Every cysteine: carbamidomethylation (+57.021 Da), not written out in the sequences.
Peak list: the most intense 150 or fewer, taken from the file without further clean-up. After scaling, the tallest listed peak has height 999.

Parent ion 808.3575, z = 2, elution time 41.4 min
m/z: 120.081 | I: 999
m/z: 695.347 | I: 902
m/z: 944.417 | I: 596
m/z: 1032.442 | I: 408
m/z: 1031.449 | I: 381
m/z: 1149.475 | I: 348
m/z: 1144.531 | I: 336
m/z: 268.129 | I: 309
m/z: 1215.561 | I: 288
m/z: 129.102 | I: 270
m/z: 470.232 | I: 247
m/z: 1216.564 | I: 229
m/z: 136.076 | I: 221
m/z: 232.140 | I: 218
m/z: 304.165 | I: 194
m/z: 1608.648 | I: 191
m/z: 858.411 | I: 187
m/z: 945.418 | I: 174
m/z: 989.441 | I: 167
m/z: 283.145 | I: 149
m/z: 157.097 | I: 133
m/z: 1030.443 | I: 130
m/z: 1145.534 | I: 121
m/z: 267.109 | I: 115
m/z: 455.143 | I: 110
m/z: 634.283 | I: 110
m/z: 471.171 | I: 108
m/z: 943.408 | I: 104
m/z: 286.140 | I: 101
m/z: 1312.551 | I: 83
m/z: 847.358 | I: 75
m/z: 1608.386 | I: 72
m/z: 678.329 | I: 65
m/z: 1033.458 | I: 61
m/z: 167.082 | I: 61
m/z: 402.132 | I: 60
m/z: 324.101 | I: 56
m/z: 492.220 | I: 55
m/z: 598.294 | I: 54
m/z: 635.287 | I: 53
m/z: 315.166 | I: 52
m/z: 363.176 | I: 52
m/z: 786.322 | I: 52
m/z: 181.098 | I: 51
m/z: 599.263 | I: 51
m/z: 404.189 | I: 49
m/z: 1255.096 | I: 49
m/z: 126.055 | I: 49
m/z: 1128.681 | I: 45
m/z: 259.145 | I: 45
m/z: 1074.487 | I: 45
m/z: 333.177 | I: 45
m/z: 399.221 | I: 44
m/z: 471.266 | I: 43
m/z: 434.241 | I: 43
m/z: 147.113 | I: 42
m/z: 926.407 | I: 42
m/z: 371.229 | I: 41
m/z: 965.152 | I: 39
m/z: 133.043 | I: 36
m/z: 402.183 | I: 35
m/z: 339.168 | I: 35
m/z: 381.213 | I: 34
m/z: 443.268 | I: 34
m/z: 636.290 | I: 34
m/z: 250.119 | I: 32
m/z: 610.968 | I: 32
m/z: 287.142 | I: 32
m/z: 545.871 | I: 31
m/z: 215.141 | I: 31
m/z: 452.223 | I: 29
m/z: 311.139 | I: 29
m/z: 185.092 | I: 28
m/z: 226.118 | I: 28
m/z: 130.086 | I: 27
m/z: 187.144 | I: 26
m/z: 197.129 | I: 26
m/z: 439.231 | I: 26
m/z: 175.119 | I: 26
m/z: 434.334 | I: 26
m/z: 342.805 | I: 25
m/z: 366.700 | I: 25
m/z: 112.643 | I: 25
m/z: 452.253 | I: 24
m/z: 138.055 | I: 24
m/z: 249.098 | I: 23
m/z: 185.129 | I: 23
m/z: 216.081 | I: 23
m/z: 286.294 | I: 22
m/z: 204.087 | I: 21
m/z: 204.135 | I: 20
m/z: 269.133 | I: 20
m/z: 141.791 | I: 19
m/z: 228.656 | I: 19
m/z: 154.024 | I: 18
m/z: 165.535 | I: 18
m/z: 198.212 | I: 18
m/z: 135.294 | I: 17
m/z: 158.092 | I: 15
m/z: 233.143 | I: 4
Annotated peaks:
147.113	y1 +K
204.135	y2 +G
333.177	y3 +E
470.232	y4 +H
598.294	y5 +Q
695.347	y6 +P
858.411	y7 +Y
1149.475	y9 +CM
1312.551	y10 +Y
157.097	b2 +GV
304.165	b3 +F
130.086	y1-NH3
315.166	y3-H2O
452.223	y4-H2O
129.102	a2
226.118	internal-PQ
249.098	internal-HE-H2O
267.109	internal-HE
283.145	internal-FY-CO
311.139	internal-FY
324.101	internal-YC
363.176	internal-PQH
455.143	internal-YCM
471.171	internal-FYC
492.220	internal-PQHE
120.081	imm F
133.043	imm C(cam)
136.076	imm Y
Leading candidate: GVFYCMYPQHEGK
Match confidence: 0.99
Could also be: -
Precursor mass error: +2.8 ppm; Bond coverage: 10 of 12; Source protein: Prolyl endopeptidase (W8GKU3); Location: 186-198; Species: Schistosoma mansoni; Stretches of unproven order: G1-V2, C5-M6

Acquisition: The material is from Schistosoma mansoni. Enzyme: trypsin.